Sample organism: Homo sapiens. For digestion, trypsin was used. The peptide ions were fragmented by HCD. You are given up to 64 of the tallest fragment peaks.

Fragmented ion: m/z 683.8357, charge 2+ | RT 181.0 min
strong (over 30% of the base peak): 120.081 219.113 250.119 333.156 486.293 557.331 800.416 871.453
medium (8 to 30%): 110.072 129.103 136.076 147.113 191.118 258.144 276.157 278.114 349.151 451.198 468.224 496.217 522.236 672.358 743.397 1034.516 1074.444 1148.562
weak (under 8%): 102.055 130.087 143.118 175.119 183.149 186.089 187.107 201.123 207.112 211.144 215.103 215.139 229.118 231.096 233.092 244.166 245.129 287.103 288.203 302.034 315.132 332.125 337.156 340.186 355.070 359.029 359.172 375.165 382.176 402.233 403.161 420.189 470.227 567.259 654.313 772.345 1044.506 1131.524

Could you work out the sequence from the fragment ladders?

From precursor m/z 683.8357 and charge 2+, the neutral mass comes to 1365.657 Da.

y series (read from the C-terminus; start 19.018, water plus a proton):
y1 147.113: +128.095 = K
y2 276.157: +129.044 = E
y4 486.293: +210.136 = a gap consistent with L/I + P
y5 557.331: +71.038 = A
y6 672.358: +115.027 = D
y7 743.397: +71.039 = A
y8 800.416: +57.019 = G
y9 871.453: +71.037 = A
y10 1034.516: +163.063 = Y
y11 1148.562: +114.046 = N
The whole peptide (MH+) lies 218.10 above the last y ion, matching a gap consistent with A + F

b-ion series, N-terminus onward, starting at 1.007 (a proton):
b2 219.113: +218.106 = a gap consistent with A + F
b3 333.156: +114.043 = N
b4 496.217: +163.061 = Y
b5 567.259: +71.042 = A

So far the sequence reads <gap 218.106>NYAGADA<gap 210.136>EK, with masses in place of the unread parts.

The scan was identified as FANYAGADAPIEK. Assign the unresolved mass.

The gap of 218.106 is FA, calculated 218.106.
The gap of 210.136 is PI, calculated 210.137.
Total: 1365.656 Da calculated, 1365.657 Da from the precursor.

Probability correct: 99%
Peak identities: immonium E 102.06, immonium F 120.08, y1-H2O+ 129.10, y1-NH3+ 130.09, immonium Y 136.08, y1+ 147.11, int. PI-CO 183.15, int. AN 186.09, a2+ 191.12, int. PI 211.14, b2+ 219.11, int. NY-CO 250.12, y2-H2O+ 258.14, y2+ 276.16, int. NY 278.11, int. AGAD 315.13, b3+ 333.16, int. PIE 340.19, int. ANY 349.15, int. ANYA 420.19, a4+ 468.22, y4+ 486.29, b4+ 496.22, y5+ 557.33, b5+ 567.26, y6+ 672.36, y7+ 743.40, y8+ 800.42, y9+ 871.45, y10+ 1034.52, y11-NH3+ 1131.52, y11+ 1148.56